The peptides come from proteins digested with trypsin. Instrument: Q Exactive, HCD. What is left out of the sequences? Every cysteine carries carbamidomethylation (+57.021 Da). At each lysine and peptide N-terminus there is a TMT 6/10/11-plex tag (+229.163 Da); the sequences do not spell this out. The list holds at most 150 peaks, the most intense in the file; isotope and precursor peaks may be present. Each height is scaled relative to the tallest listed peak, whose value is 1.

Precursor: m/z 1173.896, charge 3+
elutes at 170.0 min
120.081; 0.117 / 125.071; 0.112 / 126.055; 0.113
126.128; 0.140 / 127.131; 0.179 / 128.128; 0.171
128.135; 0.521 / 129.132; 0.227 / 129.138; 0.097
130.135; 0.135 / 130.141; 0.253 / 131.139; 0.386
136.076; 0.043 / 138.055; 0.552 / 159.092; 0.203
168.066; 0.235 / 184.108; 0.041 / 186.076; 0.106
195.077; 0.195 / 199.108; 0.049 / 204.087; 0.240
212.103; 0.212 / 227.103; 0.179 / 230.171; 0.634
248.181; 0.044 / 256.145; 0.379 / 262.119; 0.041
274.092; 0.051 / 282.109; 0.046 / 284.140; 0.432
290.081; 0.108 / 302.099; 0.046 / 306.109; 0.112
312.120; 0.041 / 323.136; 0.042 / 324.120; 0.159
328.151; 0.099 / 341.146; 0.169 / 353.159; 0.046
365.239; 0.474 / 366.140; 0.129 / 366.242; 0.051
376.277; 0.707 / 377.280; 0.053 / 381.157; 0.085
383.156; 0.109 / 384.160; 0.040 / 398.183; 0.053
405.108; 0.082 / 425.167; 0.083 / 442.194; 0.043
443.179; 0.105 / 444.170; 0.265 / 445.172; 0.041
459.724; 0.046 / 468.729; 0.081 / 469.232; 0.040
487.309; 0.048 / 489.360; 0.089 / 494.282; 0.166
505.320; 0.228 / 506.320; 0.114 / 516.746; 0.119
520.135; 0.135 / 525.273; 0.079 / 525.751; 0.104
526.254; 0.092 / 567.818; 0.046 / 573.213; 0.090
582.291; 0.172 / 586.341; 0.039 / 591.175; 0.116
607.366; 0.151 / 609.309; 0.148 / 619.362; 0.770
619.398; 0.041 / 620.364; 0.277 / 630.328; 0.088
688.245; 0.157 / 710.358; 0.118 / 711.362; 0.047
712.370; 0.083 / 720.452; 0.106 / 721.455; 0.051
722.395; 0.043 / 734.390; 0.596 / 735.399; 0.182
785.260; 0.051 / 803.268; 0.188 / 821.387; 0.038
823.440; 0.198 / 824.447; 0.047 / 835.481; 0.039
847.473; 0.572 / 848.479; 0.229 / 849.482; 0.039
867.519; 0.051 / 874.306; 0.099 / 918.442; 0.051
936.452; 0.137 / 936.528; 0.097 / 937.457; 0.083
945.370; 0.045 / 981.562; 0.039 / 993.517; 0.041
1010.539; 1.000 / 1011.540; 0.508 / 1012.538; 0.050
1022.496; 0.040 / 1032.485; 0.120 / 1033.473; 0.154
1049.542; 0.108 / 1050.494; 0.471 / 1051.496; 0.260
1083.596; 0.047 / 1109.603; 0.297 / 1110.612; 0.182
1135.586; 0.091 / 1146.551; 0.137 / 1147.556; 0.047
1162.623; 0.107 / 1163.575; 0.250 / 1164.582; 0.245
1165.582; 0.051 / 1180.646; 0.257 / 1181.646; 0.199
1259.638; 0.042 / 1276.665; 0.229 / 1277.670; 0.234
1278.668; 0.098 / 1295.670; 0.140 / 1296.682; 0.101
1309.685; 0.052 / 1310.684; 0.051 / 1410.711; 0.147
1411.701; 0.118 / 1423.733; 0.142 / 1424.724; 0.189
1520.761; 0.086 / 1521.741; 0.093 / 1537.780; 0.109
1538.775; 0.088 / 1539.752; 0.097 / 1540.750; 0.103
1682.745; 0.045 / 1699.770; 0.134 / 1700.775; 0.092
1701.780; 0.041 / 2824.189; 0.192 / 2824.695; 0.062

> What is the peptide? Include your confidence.
NPETDTYILFNPWCEDDAVYLDNEK
Probability correct: 0.99
Close rivals: nothing close

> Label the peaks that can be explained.
120.081 (imm. F) | 126.128 (tag reporter) | 127.131 (tag reporter) | 128.128 (tag reporter) | 128.135 (tag reporter) | 129.132 (tag reporter) | 129.138 (tag reporter) | 130.135 (tag reporter) | 130.141 (tag reporter) | 131.139 (tag reporter) | 136.076 (imm. Y) | 159.092 (imm. W) | 184.108 (int NP-CO) | 199.108 (int PE-CO) | 212.103 (int NP) | 227.103 (int PE) | 230.171 (tag ion) | 256.145 (int PW-CO) | 262.119 (int FN) | 284.140 (int PW) | 290.081 (int CE) | 302.099 (int DDA) | 328.151 (int PET) | 376.277 (y1) | 377.280 (y1 M+1) | 398.183 (int NPW) | 405.108 (int CED) | 443.179 (int PETD) | 444.170 (int PWC) | 445.172 (int PWC M+1) | 487.309 (y2-H2O) | 505.320 (y2) | 506.320 (y2 M+1) | 520.135 (int CEDD) | 573.213 (int PWCE) | 619.362 (y3) | 620.364 (y3 M+1) | 688.245 (int PWCED) | 734.390 (y4) | 735.399 (y4 M+1) | 803.268 (int PWCEDD) | 847.473 (y5) | 848.479 (y5 M+1) | 849.482 (y5 M+2) | 993.517 (y6-NH3) | 1010.539 (y6) | 1011.540 (y6 M+1) | 1012.538 (y6 M+2) | 1022.496 (a7) | 1032.485 (b7-H2O) | 1033.473 (b7-NH3) | 1050.494 (b7) | 1051.496 (b7 M+1) | 1109.603 (y7) | 1110.612 (y7 M+1) | 1135.586 (a8) | 1146.551 (b8-NH3) | 1147.556 (b8-NH3 M+1) | 1162.623 (y8-H2O) | 1163.575 (b8) | 1164.582 (b8 M+1) | 1165.582 (b8 M+2) | 1180.646 (y8) | 1181.646 (y8 M+1) | 1259.638 (b9-NH3) | 1276.665 (b9) | 1277.670 (y9-H2O) | 1278.668 (y9-H2O M+1) | 1295.670 (y9) | 1296.682 (y9 M+1) | 1423.733 (b10) | 1424.724 (b10 M+1) | 1520.761 (b11-NH3) | 1521.741 (y11-H2O) | 1537.780 (b11) | 1538.775 (b11 M+1) | 1539.752 (y11) | 1540.750 (y11 M+1) | 1682.745 (y12-NH3) | 1699.770 (y12) | 1700.775 (y12 M+1) | 1701.780 (y12 M+2)